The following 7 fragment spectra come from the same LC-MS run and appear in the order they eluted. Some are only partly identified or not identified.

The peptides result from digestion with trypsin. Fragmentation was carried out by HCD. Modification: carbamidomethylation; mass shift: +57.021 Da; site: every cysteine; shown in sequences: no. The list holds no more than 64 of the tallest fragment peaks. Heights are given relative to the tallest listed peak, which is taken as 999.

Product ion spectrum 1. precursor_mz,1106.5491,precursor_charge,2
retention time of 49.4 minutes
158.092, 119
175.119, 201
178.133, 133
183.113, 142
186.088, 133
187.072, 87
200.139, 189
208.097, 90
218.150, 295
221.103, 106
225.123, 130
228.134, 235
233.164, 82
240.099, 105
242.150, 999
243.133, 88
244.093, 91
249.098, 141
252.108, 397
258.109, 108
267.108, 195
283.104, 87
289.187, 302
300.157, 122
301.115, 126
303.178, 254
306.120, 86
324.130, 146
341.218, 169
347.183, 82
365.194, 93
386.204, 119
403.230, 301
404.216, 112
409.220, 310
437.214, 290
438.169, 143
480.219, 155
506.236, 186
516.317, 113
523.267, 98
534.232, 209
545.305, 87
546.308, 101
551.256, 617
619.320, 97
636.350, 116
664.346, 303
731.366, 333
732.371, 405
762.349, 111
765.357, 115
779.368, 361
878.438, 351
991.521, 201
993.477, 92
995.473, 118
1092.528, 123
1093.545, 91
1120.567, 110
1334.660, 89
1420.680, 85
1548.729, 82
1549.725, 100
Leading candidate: none found

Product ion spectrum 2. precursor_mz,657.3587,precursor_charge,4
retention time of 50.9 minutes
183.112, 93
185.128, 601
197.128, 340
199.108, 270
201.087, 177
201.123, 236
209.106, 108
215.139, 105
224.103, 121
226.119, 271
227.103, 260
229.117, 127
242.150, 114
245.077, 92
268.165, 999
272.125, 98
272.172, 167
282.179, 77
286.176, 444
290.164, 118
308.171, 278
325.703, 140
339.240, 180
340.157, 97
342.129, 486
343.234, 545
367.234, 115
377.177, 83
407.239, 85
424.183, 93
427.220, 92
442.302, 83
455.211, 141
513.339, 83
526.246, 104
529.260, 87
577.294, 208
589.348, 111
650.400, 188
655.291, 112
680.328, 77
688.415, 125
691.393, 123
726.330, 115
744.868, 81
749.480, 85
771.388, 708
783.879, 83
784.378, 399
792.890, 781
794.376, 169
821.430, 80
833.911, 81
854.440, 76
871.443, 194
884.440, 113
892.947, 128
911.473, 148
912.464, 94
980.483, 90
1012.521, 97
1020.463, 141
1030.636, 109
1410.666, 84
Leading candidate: VPEDLAEAITDNKEAPAIVHAVPVK, high
Peak assignments:
183.112, 93 [none]
185.128, 601 [none]
197.128, 340 [b2]
199.108, 270 [none]
201.087, 177 [none]
201.123, 236 [none]
209.106, 108 [none]
215.139, 105 [none]
224.103, 121 [none]
226.119, 271 [none]
227.103, 260 [none]
229.117, 127 [none]
242.150, 114 [none]
245.077, 92 [none]
268.165, 999 [none]
272.125, 98 [none]
272.172, 167 [none]
282.179, 77 [none]
286.176, 444 [none]
290.164, 118 [none]
308.171, 278 [none]
325.703, 140 [y6++]
339.240, 180 [none]
340.157, 97 [none]
342.129, 486 [none]
343.234, 545 [y3]
367.234, 115 [none]
377.177, 83 [none]
407.239, 85 [none]
424.183, 93 [none]
427.220, 92 [none]
442.302, 83 [y4]
455.211, 141 [none]
513.339, 83 [y5]
526.246, 104 [none]
529.260, 87 [none]
577.294, 208 [none]
589.348, 111 [none]
650.400, 188 [y6]
655.291, 112 [none]
680.328, 77 [none]
688.415, 125 [none]
691.393, 123 [none]
726.330, 115 [none]
744.868, 81 [none]
749.480, 85 [none]
771.388, 708 [none]
783.879, 83 [none]
784.378, 399 [none]
792.890, 781 [none]
794.376, 169 [none]
821.430, 80 [none]
833.911, 81 [none]
854.440, 76 [none]
871.443, 194 [none]
884.440, 113 [none]
892.947, 128 [none]
911.473, 148 [none]
912.464, 94 [none]
980.483, 90 [none]
1012.521, 97 [none]
1020.463, 141 [none]
1030.636, 109 [y10]
1410.666, 84 [none]

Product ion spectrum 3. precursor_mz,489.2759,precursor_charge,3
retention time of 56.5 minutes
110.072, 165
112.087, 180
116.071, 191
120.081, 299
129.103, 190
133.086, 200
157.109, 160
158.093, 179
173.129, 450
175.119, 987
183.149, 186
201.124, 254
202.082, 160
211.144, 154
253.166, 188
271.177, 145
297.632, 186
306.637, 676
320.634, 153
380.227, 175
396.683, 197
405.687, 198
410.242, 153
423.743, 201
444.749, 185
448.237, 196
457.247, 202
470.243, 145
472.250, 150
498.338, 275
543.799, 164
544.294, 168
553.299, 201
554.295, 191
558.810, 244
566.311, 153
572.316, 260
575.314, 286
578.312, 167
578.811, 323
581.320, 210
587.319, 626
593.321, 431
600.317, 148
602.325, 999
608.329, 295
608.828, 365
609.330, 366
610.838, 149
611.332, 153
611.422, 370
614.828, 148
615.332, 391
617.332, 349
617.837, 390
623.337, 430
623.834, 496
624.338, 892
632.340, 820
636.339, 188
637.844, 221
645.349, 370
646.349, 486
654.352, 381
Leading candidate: KIGPNEAKPGDAIR, low; else IHKNVELGEISAR, very low
More than one sequence is compatible with the scan.
Peak assignments for the first candidate:
110.072, 165 [none]
112.087, 180 [immonium R-NH3]
116.071, 191 [none]
120.081, 299 [none]
129.103, 190 [none]
133.086, 200 [none]
157.109, 160 [y1-H2O]
158.093, 179 [y1-NH3]
173.129, 450 [none]
175.119, 987 [y1]
183.149, 186 [none]
201.124, 254 [none]
202.082, 160 [none]
211.144, 154 [none]
253.166, 188 [none]
271.177, 145 [y2-NH3]
297.632, 186 [none]
306.637, 676 [none]
320.634, 153 [none]
380.227, 175 [none]
396.683, 197 [none]
405.687, 198 [none]
410.242, 153 [none]
423.743, 201 [none]
444.749, 185 [none]
448.237, 196 [none]
457.247, 202 [y4-NH3]
470.243, 145 [y9-NH3++]
472.250, 150 [none]
498.338, 275 [none]
543.799, 164 [none]
544.294, 168 [none]
553.299, 201 [none]
554.295, 191 [b11++]
558.810, 244 [none]
566.311, 153 [none]
572.316, 260 [none]
575.314, 286 [y11-H2O++]
578.312, 167 [none]
578.811, 323 [none]
581.320, 210 [none]
587.319, 626 [none]
593.321, 431 [none]
600.317, 148 [none]
602.325, 999 [none]
608.329, 295 [none]
608.828, 365 [none]
609.330, 366 [none]
610.838, 149 [none]
611.332, 153 [none]
611.422, 370 [none]
614.828, 148 [none]
615.332, 391 [none]
617.332, 349 [none]
617.837, 390 [none]
623.337, 430 [none]
623.834, 496 [none]
624.338, 892 [none]
632.340, 820 [none]
636.339, 188 [none]
637.844, 221 [b13-NH3++]
645.349, 370 [none]
646.349, 486 [b13++]
654.352, 381 [none]

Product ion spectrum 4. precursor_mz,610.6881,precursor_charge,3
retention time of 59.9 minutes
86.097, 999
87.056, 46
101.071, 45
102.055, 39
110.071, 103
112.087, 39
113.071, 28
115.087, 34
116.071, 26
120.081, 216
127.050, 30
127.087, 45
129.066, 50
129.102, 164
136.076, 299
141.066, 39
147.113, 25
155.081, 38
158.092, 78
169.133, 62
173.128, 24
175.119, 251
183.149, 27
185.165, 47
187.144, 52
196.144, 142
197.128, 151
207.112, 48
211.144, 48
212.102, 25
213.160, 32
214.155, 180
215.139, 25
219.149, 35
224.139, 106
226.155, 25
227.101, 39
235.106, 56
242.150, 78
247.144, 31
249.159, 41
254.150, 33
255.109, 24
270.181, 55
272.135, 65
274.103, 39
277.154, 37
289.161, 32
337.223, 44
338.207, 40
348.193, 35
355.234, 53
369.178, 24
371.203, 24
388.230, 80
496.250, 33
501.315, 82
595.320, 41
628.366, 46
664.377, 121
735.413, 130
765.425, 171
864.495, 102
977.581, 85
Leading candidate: GDTIKLPVGTIAYLVNR, high; else GDTIKLPAGTIVYLVNR, very low
More than one sequence is compatible with the scan.
Peak assignments for the first candidate:
86.097, 999 [immonium L/I]
87.056, 46 [immonium N]
101.071, 45 [none]
102.055, 39 [none]
110.071, 103 [none]
112.087, 39 [immonium R-NH3]
113.071, 28 [none]
115.087, 34 [none]
116.071, 26 [none]
120.081, 216 [none]
127.050, 30 [none]
127.087, 45 [none]
129.066, 50 [none]
129.102, 164 [none]
136.076, 299 [immonium Y]
141.066, 39 [none]
147.113, 25 [none]
155.081, 38 [none]
158.092, 78 [y1-NH3]
169.133, 62 [int PV-CO]
173.128, 24 [none]
175.119, 251 [y1]
183.149, 27 [int LP-CO]
185.165, 47 [int LV-CO]
187.144, 52 [int TI-CO]
196.144, 142 [none]
197.128, 151 [int PV]
207.112, 48 [int AY-CO]
211.144, 48 [int LP]
212.102, 25 [none]
213.160, 32 [int LV]
214.155, 180 [none]
215.139, 25 [int TI]
219.149, 35 [none]
224.139, 106 [none]
226.155, 25 [none]
227.101, 39 [none]
235.106, 56 [int AY]
242.150, 78 [none]
247.144, 31 [none]
249.159, 41 [int YL-CO]
254.150, 33 [int PVG]
255.109, 24 [none]
270.181, 55 [none]
272.135, 65 [y2-NH3]
274.103, 39 [b3]
277.154, 37 [int YL]
289.161, 32 [y2]
337.223, 44 [none]
338.207, 40 [none]
348.193, 35 [int IAY]
355.234, 53 [none]
369.178, 24 [b4-H2O]
371.203, 24 [y3-NH3]
388.230, 80 [y3]
496.250, 33 [none]
501.315, 82 [y4]
595.320, 41 [none]
628.366, 46 [b6]
664.377, 121 [y5]
735.413, 130 [y6]
765.425, 171 [none]
864.495, 102 [none]
977.581, 85 [none]
Another precursor seems to contribute: QLLVGLVSSFR, charge 2, m/z 609.86; its peaks: b2 242.150, b3 355.234, y4 496.250, y5 595.320, y7 765.425, y8 864.495, y9 977.581

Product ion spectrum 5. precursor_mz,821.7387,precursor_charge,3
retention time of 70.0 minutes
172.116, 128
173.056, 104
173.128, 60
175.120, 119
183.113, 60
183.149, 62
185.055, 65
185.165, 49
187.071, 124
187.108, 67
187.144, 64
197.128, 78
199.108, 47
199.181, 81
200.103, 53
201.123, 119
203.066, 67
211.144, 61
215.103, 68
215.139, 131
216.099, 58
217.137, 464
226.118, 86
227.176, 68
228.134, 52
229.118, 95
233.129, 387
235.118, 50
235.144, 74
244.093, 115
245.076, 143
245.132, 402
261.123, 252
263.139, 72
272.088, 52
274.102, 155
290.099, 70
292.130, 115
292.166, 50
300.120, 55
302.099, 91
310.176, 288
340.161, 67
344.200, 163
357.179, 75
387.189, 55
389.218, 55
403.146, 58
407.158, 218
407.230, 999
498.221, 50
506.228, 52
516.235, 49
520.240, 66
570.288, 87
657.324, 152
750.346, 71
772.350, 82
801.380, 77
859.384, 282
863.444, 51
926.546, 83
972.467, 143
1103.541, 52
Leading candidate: MLVYQDLLTGDELLSDSYPYK, very high
Peak assignments:
172.116, 128 [none]
173.056, 104 [int GD]
173.128, 60 [int LS-CO]
175.120, 119 [none]
183.113, 60 [int LS-H2O]
183.149, 62 [none]
185.055, 65 [int SD-H2O]
185.165, 49 [none]
187.071, 124 [none]
187.108, 67 [none]
187.144, 64 [int LT-CO]
197.128, 78 [int LT-H2O]
199.108, 47 [none]
199.181, 81 [int LL-CO]
200.103, 53 [none]
201.123, 119 [int LS]
203.066, 67 [int SD]
211.144, 61 [none]
215.103, 68 [none]
215.139, 131 [int LT]
216.099, 58 [int QD-CO]
217.137, 464 [a2]
226.118, 86 [none]
227.176, 68 [int LL]
228.134, 52 [none]
229.118, 95 [int DL]
233.129, 387 [int YP-CO]
235.118, 50 [none]
235.144, 74 [int VY-CO]
244.093, 115 [int QD]
245.076, 143 [int DE]
245.132, 402 [b2]
261.123, 252 [int YP]
263.139, 72 [int VY]
272.088, 52 [int SDS-H2O]
274.102, 155 [int TGD]
290.099, 70 [int SDS]
292.130, 115 [int YQ]
292.166, 50 [y2-H2O]
300.120, 55 [none]
302.099, 91 [int GDE]
310.176, 288 [y2]
340.161, 67 [none]
344.200, 163 [b3]
357.179, 75 [int QDL]
387.189, 55 [int LTGD]
389.218, 55 [y3-H2O]
403.146, 58 [int TGDE]
407.158, 218 [int YQD]
407.230, 999 [y3]
498.221, 50 [none]
506.228, 52 [int VYQD]
516.235, 49 [none]
520.240, 66 [int YQDL]
570.288, 87 [y4]
657.324, 152 [y5]
750.346, 71 [b6]
772.350, 82 [y6]
801.380, 77 [none]
859.384, 282 [y7]
863.444, 51 [none]
926.546, 83 [none]
972.467, 143 [y8]
1103.541, 52 [none]

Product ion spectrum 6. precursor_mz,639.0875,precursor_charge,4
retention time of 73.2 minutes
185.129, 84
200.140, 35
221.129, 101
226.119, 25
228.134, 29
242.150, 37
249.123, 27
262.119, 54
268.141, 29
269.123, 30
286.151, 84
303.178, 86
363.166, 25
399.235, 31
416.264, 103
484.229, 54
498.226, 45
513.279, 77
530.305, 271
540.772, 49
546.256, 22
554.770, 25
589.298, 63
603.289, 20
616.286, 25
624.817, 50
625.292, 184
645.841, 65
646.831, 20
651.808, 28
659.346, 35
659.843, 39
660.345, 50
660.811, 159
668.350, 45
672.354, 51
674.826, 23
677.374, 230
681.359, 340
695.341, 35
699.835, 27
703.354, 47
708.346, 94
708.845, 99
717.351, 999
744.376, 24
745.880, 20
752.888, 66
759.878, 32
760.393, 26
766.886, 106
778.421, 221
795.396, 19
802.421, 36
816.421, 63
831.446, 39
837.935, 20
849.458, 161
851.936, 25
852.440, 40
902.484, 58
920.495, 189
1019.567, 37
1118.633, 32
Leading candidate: unidentified

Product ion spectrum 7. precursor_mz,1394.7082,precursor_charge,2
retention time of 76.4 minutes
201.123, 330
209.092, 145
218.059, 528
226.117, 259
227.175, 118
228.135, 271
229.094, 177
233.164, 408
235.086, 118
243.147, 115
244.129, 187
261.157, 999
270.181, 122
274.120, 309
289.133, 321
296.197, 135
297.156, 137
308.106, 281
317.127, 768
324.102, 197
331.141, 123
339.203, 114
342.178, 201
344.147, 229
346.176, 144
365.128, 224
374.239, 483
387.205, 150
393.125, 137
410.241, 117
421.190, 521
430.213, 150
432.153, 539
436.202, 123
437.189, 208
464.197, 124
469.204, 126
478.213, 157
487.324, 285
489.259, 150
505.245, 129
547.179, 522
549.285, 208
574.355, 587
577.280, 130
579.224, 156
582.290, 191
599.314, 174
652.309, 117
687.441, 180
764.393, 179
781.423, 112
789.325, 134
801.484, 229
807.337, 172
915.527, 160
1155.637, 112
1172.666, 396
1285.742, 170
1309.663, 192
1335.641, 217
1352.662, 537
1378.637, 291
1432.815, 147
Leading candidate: LFCGVDDIYCLFLGSLNNLSLLNK, very high
Peak assignments:
201.123, 330 [none]
209.092, 145 [none]
218.059, 528 [none]
226.117, 259 [none]
227.175, 118 [none]
228.135, 271 [none]
229.094, 177 [none]
233.164, 408 [a2]
235.086, 118 [none]
243.147, 115 [b2-H2O]
244.129, 187 [y2-NH3]
261.157, 999 [b2]
270.181, 122 [none]
274.120, 309 [none]
289.133, 321 [none]
296.197, 135 [none]
297.156, 137 [none]
308.106, 281 [none]
317.127, 768 [int CGV]
324.102, 197 [none]
331.141, 123 [none]
339.203, 114 [none]
342.178, 201 [int LNN]
344.147, 229 [int DDI]
346.176, 144 [none]
365.128, 224 [int FCG]
374.239, 483 [y3]
387.205, 150 [none]
393.125, 137 [none]
410.241, 117 [none]
421.190, 521 [b3]
430.213, 150 [none]
432.153, 539 [int CGVD]
436.202, 123 [none]
437.189, 208 [none]
464.197, 124 [int FCGV]
469.204, 126 [none]
478.213, 157 [b4]
487.324, 285 [y4]
489.259, 150 [none]
505.245, 129 [none]
547.179, 522 [none]
549.285, 208 [a5]
574.355, 587 [y5]
577.280, 130 [b5]
579.224, 156 [none]
582.290, 191 [none]
599.314, 174 [none]
652.309, 117 [none]
687.441, 180 [y6]
764.393, 179 [none]
781.423, 112 [none]
789.325, 134 [b7-H2O]
801.484, 229 [y7]
807.337, 172 [b7]
915.527, 160 [y8]
1155.637, 112 [y11-NH3]
1172.666, 396 [y11]
1285.742, 170 [y12]
1309.663, 192 [none]
1335.641, 217 [none]
1352.662, 537 [none]
1378.637, 291 [none]
1432.815, 147 [y13]